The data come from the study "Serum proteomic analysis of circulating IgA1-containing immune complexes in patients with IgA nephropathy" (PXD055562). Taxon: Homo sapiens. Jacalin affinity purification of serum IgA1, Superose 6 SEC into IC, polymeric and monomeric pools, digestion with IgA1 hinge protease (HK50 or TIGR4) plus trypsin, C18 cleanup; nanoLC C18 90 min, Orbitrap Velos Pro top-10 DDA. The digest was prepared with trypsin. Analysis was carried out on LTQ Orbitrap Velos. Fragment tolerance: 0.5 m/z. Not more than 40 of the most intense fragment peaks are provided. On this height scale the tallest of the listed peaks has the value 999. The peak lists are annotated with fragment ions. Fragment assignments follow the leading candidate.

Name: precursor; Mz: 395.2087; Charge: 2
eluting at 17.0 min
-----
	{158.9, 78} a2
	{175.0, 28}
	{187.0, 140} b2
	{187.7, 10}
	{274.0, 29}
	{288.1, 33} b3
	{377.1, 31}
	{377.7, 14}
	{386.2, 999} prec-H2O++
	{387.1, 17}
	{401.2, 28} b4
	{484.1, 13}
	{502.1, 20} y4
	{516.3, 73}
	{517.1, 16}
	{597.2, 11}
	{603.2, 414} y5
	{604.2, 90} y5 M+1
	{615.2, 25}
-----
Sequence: VSTLQNQ [45%]
Observed mass: 788.403 Da